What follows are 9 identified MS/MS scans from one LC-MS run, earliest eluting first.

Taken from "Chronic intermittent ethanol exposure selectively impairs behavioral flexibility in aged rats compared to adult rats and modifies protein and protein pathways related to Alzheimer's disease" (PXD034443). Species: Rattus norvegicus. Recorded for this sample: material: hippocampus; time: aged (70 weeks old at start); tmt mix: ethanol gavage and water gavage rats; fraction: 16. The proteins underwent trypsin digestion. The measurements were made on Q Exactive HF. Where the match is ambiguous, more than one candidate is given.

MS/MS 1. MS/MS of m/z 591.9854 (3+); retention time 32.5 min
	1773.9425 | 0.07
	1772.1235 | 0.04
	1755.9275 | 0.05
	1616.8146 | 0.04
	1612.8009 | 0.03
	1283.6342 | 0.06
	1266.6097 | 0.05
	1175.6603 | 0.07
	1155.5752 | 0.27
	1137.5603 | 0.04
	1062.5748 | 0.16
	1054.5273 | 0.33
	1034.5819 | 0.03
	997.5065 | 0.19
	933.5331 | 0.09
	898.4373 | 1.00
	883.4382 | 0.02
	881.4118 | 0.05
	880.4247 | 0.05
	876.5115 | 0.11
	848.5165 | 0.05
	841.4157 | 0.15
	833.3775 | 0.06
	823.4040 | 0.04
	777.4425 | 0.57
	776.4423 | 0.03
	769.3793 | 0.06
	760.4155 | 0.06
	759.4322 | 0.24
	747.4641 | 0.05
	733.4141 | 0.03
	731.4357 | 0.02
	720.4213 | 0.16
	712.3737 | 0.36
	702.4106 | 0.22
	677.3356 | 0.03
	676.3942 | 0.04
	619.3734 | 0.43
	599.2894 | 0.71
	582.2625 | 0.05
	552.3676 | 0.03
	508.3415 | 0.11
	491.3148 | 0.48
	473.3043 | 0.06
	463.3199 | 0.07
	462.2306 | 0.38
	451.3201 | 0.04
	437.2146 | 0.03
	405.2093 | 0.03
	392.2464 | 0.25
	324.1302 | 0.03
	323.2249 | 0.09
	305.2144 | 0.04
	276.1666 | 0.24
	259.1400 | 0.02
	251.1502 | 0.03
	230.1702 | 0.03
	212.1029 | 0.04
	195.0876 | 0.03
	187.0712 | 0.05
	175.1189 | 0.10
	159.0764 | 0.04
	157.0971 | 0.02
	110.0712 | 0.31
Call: (tmtpro)-SVQTGVGELHGETR
ID confidence: 99%
Other contenders: n/a
Peaks accounted for: y8 = 898.44; y5 = 599.29; b5 = 777.44; b2 = 491.31; b3 = 619.37; y4 = 462.23; y6 = 712.37; y10 = 1054.53; imm H = 110.07; y11 = 1155.58; b1 = 392.25; y2 = 276.17; b5-H2O = 759.43; b4-H2O = 702.41; y9 = 997.51; b8 = 1062.57; b4 = 720.42; y7 = 841.42; b6 = 876.51; y1 = 175.12; b7 = 933.53; precursor = 1773.94; b9 = 1175.66; a2 = 463.32; b2-H2O = 473.30; y12 = 1283.63; b5-NH3 = 760.42; y8-NH3 = 881.41; y12-NH3 = 1266.61; a6 = 848.52; y8-H2O = 880.42; GE internal = 187.07; y5-NH3 = 582.26; y7-H2O = 823.40; TG internal = 159.08; cleaved tag = 305.21; y11-H2O = 1137.56; GELH internal = 437.21; LH internal = 251.15; a8 = 1034.58; HGE internal = 324.13; HG internal = 195.09; y3 = 405.21; y2-NH3 = 259.14; GV internal = 157.10

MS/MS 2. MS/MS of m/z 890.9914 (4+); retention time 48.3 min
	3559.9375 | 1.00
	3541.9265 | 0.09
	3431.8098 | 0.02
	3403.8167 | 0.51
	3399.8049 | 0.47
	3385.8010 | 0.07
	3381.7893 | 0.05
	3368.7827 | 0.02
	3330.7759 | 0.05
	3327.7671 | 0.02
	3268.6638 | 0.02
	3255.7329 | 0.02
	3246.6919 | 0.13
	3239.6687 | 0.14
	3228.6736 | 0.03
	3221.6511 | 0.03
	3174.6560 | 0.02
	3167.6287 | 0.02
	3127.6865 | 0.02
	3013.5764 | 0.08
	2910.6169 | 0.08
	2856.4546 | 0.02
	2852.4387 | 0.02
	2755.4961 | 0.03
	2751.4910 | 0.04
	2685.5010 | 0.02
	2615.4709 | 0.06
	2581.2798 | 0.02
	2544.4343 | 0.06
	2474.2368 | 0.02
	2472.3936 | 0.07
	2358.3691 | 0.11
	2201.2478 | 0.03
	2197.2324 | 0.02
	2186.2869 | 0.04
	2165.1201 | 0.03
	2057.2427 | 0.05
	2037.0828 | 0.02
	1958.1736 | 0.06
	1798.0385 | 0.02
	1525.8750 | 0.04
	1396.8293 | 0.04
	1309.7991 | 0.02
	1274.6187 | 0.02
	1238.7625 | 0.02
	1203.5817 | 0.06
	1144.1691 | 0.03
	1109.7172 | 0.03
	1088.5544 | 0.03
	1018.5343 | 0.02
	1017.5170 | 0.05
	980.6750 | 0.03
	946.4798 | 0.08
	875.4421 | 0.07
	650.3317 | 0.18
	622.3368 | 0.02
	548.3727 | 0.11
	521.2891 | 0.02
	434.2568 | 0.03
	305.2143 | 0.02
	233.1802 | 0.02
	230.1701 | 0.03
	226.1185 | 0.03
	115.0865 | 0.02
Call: (tmtpro)-ESEPQAAADATEVK(tmtpro)ESAEEK(tmtpro)PK(tmtpro)
ID confidence: 99%
Other contenders: n/a
Peaks accounted for: b3 = 650.33; y13 = 2358.37; y2 = 548.37; b20 = 3013.58; b6 = 946.48; b5 = 875.44; y16 = 2615.47; b9 = 1203.58; y9 = 1958.17; y15 = 2544.43; y10 = 2057.24; b7 = 1017.52; y8 = 1525.88; y7 = 1396.83; y11 = 2186.29; y3 = 980.68; b1 = 434.26; b15 = 2165.12; b8 = 1088.55; y12^2 = 1144.17; y4 = 1109.72; y6 = 1309.80; cleaved tag = 305.21; y5 = 1238.76; b19 = 2581.28; b14^2 = 1018.53; b10 = 1274.62; y21 = 3127.69; a3 = 622.34; b2 = 521.29

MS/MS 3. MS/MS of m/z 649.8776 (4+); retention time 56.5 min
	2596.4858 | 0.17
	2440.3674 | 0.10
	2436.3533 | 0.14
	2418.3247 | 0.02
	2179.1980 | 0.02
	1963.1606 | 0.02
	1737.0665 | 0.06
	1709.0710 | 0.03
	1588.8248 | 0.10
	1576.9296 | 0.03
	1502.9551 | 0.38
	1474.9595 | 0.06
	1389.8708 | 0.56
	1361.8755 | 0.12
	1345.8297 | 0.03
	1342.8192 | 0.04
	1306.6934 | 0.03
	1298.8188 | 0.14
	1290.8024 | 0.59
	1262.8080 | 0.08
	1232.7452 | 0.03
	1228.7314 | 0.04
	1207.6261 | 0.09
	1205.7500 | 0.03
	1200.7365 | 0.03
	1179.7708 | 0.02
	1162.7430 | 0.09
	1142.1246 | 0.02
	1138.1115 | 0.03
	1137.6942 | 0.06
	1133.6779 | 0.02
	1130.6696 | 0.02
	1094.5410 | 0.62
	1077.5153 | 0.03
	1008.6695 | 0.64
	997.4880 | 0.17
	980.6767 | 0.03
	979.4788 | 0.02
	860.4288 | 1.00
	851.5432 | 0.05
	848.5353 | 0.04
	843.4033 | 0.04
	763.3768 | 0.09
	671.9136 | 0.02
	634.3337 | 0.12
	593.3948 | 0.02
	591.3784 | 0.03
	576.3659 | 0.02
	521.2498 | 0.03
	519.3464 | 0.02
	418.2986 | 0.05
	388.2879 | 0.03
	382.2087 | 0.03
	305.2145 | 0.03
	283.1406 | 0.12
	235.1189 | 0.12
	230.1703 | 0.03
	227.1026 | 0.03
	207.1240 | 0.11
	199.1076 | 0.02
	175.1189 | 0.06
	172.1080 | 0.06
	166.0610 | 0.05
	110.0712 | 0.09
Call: (tmtpro)-LTGK(tmtpro)PGQVLPHPELC(cam)SVR
ID confidence: 99%
Other contenders: n/a
Peaks accounted for: y7 = 860.43; b4 = 1008.67; y9 = 1094.54; b7 = 1290.80; b8 = 1389.87; b9 = 1502.96; precursor = 2596.49; y8 = 997.49; PGQ internal = 283.14; a8 = 1361.88; PH internal = 235.12; y5 = 634.33; PH-CO internal = 207.12; y14 = 1588.82; y6 = 763.38; b6 = 1162.74; y10 = 1207.63; imm H = 110.07; a7 = 1262.81; y1 = 175.12; b11 = 1737.07; y3-H2O^2 = 172.11; a9 = 1474.96; b1 = 418.30; y7-NH3 = 843.40; a4 = 980.68; y9-NH3 = 1077.52; cleaved tag = 305.21; y11 = 1306.69; PE internal = 227.10; TGK(tmtpro) internal = 591.38; y4 = 521.25; PGQV internal = 382.21; a11 = 1709.07; PE-CO internal = 199.11; b2 = 519.35; b13 = 1963.16; y17 = 2179.20; y8-H2O = 979.48; b3 = 576.37

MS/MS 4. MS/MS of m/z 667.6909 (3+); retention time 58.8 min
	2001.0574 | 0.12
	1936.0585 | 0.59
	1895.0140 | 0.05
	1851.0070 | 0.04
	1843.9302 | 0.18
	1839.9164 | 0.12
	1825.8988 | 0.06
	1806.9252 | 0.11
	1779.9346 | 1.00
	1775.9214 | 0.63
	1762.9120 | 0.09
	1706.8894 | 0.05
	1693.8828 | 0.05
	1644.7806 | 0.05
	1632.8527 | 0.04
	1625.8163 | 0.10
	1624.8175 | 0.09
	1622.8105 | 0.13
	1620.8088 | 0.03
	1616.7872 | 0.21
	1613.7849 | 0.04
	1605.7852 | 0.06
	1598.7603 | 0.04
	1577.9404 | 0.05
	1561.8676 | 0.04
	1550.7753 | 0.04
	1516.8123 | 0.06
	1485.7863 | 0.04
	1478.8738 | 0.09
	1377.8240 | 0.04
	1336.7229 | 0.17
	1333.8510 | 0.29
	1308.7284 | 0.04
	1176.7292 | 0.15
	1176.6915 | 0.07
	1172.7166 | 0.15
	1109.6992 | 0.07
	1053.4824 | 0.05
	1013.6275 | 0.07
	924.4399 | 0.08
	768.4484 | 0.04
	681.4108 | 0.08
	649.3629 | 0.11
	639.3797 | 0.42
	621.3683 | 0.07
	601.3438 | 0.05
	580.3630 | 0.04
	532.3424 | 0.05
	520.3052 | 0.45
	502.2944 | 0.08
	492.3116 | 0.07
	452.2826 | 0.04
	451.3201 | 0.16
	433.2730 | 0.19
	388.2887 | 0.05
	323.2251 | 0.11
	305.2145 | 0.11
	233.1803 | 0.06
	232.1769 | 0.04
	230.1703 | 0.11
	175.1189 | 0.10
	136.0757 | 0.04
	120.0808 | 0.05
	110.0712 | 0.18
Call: (tmtpro)-FK(tmtpro)EYC(cam)PM(ox)VFR
ID confidence: 90%
Other contenders: n/a
Peaks accounted for: b5 = 1336.72; precursor = 2001.06; cleaved tag = 305.21; y1 = 175.12; y7-CH4SO = 924.44; b4 = 1176.69; b3 = 1013.63; b7-CH4SO = 1516.81; y5-CH4SO = 601.34; imm F = 120.08; y8-CH4SO = 1053.48; a5 = 1308.73; imm Y = 136.08; b1 = 452.28; y9-CH4SO = 1485.79

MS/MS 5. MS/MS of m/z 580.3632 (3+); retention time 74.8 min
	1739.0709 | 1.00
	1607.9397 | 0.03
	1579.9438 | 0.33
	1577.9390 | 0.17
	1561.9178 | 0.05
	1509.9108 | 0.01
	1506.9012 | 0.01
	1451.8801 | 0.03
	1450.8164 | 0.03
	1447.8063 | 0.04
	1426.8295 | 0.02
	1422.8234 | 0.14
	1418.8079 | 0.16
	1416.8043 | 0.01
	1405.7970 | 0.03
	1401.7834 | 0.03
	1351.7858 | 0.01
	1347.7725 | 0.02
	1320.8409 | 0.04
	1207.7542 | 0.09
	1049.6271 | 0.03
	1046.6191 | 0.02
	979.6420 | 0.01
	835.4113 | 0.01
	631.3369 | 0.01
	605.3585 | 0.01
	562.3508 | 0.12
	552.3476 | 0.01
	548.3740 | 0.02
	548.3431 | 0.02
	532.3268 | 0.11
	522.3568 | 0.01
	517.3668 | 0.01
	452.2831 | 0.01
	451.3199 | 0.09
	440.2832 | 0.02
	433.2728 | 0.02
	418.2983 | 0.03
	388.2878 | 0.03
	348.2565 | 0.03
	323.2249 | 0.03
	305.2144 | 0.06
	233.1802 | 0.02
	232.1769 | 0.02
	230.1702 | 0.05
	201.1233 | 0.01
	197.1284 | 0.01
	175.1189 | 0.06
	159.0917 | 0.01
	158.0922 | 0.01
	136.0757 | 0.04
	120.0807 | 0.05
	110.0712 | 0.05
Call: (tmtpro)-LEK(tmtpro)LDIMIR
ID confidence: 90%
Other contenders: n/a
Peaks accounted for: precursor = 1739.07; y4 = 532.33; b5 = 1207.75; y1 = 175.12; cleaved tag = 305.21; b6 = 1320.84; b1 = 418.30; b7 = 1451.88; y1-NH3 = 158.09; b3 = 979.64

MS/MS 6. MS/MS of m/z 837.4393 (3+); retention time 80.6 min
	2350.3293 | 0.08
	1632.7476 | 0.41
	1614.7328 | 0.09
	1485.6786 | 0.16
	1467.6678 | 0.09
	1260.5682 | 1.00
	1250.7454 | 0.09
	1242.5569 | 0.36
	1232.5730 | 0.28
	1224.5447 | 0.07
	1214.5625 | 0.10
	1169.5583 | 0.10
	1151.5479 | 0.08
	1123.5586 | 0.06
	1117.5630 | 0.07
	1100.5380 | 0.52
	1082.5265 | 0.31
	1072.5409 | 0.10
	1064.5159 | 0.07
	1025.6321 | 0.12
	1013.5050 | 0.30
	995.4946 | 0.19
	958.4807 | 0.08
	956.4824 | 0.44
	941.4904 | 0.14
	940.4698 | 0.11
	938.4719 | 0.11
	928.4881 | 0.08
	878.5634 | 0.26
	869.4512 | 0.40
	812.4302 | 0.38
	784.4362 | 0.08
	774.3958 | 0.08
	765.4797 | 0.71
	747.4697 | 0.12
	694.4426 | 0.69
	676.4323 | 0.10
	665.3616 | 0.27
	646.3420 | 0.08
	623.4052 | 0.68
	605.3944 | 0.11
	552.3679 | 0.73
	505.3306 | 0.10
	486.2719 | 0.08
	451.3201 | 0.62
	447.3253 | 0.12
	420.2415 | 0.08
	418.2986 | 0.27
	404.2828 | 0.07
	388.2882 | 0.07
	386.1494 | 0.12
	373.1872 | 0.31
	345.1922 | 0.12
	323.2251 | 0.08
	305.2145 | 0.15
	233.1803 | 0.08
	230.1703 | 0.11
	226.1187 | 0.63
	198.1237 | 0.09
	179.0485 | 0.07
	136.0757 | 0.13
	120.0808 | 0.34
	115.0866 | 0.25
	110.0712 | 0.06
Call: (tmtpro)-ISC(cam)FGSGSC(cam)PQFLAAATK(tmtpro)
ID confidence: 99%
Other contenders: n/a
Peaks accounted for: b9 = 1260.57; y2 = 552.37; y5 = 765.48; y4 = 694.44; y3 = 623.41; PQ internal = 226.12; y1 = 451.32; b8 = 1100.54; b6 = 956.48; b12 = 1632.75; b5 = 869.45; b4 = 812.43; b9-H2O = 1242.56; imm F = 120.08; b8-H2O = 1082.53; PQF internal = 373.19; b7 = 1013.51; a9 = 1232.57; b3 = 665.36; b1 = 418.30; y6 = 878.56; b7-H2O = 995.49; b11 = 1485.68; cleaved tag = 305.21; y7 = 1025.63; C(cam)PQ internal = 386.15; y5-H2O = 747.47; b6-H2O = 938.47; y3-H2O = 605.39; a8 = 1072.54; b2 = 505.33; y4-H2O = 676.43; b11-H2O = 1467.67; PQ-CO internal = 198.12; b12-H2O = 1614.73; y9 = 1250.75; PQFL internal = 486.27; a4 = 784.44; a6 = 928.49

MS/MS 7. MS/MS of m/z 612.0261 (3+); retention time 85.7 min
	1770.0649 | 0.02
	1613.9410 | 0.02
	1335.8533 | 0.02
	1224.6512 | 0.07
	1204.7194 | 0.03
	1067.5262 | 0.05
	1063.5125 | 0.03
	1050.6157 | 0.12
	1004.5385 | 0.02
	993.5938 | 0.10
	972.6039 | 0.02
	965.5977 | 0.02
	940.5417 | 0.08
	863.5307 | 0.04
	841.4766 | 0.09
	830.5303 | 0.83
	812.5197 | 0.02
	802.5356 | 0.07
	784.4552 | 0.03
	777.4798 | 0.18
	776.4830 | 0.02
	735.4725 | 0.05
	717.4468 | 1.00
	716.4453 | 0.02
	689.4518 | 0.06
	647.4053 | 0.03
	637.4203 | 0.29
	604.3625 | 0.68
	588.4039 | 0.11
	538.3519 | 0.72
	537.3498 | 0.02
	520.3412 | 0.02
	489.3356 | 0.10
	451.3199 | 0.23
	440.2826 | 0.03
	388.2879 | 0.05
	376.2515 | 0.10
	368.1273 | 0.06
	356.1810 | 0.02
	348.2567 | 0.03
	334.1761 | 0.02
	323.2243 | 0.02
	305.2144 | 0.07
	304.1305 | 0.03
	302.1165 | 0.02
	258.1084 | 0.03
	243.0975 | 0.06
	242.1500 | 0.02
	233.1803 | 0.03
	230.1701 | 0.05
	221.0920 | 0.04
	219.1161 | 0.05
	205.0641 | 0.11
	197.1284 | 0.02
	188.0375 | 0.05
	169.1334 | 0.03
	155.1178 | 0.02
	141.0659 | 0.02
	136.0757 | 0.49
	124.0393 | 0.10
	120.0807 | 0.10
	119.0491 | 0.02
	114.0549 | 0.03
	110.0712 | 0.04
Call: (tmtpro)-ALDLLYGM(ox)VSK(tmtpro)
ID confidence: 99%
Other contenders: n/a
Peaks accounted for: b4 = 717.45; b5 = 830.53; y2 = 538.35; b3 = 604.36; imm Y = 136.08; y3 = 637.42; y1 = 451.32; y5-CH4SO = 777.48; b7 = 1050.62; GM(ox) internal = 205.06; b2 = 489.34; b6 = 993.59; b1 = 376.25; y5 = 841.48; y6-CH4SO = 940.54; cleaved tag = 305.21; a5 = 802.54; YGM(ox) internal = 368.13; a4 = 689.45; YG internal = 221.09; y4 = 784.46; a1 = 348.26; GM(ox)V internal = 304.13; b5-H2O = 812.52; LYG internal = 334.18; y6 = 1004.54; a6 = 965.60; y2-H2O = 520.34

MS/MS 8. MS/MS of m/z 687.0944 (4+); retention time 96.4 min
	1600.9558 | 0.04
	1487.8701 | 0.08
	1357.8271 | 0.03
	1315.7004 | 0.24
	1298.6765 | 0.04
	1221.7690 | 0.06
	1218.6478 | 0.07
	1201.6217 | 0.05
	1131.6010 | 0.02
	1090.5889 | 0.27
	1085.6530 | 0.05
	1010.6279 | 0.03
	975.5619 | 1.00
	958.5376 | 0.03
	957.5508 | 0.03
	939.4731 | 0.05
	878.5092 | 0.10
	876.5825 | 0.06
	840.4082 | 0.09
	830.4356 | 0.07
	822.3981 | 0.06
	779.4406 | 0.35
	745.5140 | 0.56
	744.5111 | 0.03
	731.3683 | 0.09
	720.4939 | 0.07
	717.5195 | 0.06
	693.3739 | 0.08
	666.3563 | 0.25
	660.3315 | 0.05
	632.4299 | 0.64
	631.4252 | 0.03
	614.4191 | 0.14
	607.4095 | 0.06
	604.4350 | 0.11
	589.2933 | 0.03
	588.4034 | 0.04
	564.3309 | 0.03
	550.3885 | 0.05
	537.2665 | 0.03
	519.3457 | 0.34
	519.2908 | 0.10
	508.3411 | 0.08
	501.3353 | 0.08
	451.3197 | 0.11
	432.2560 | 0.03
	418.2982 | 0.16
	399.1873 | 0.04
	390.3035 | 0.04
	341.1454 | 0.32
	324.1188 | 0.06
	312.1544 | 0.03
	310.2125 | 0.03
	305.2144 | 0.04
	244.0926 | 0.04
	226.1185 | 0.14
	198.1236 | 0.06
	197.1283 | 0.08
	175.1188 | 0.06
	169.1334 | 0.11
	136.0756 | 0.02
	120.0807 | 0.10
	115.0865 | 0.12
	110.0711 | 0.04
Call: (tmtpro)-TASEM(ox)VLADDNFSTIVAAVEEGR
ID confidence: 90%
Other contenders: n/a
Peaks accounted for: imm F = 120.08; b5 = 840.41; y7 = 731.37; b4 = 693.37; y8 = 830.44; y1 = 175.12; b5-H2O = 822.40; y6 = 660.33; b6 = 939.47; cleaved tag = 305.21; y5 = 589.29; b3 = 564.33; y11 = 1131.60

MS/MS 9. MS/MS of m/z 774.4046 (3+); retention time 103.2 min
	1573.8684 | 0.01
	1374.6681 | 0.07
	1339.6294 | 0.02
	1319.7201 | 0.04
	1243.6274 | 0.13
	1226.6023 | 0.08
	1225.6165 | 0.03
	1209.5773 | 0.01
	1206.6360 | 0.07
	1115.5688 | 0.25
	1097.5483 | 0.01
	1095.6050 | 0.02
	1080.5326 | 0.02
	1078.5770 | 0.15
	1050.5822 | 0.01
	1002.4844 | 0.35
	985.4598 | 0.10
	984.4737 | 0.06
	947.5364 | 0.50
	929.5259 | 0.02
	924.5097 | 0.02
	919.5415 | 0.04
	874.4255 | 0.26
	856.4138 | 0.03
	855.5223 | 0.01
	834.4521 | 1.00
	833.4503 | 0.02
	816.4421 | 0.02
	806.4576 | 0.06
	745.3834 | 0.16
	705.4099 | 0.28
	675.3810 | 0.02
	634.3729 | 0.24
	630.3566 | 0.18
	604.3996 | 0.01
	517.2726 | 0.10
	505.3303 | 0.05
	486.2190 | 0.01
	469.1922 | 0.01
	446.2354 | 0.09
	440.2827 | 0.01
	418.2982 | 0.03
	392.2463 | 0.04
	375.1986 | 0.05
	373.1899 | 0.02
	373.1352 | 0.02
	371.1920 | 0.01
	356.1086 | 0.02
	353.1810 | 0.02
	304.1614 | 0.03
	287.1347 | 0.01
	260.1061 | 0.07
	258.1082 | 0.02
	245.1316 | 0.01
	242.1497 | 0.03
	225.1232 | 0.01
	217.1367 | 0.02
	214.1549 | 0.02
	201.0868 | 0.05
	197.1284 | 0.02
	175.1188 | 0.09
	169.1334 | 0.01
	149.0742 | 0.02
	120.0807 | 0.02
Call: (tmtpro)-SLEAELMQLQEDLAAAER
ID confidence: 99%
Other contenders: n/a
Peaks accounted for: b5 = 834.45; b6 = 947.54; y9 = 1002.48; b4 = 705.41; y8 = 874.43; y10 = 1115.57; b3 = 634.37; y6 = 630.36; y7 = 745.38; b7 = 1078.58; y11 = 1243.63; y9-NH3 = 985.46; y5 = 517.27; y4 = 446.24; y1 = 175.12; y11-NH3 = 1226.60; b8 = 1206.64; y12 = 1374.67; MQ internal = 260.11; a5 = 806.46; y9-H2O = 984.47; y3 = 375.20; b2 = 505.33; EA internal = 201.09; b9 = 1319.72; a6 = 919.54; b1 = 392.25; QL internal = 242.15; y11-H2O = 1225.62; y8-H2O = 856.41; y2 = 304.16; LMQ internal = 373.19; b6-H2O = 929.53; QL-CO internal = 214.15; b5-H2O = 816.44; LM-CO internal = 217.14; QED internal = 373.14; LQE-H2O internal = 353.18; QE internal = 258.11; LQED internal = 486.22; y10-H2O = 1097.55; LQE internal = 371.19; LM internal = 245.13; y2-NH3 = 287.13; a7 = 1050.58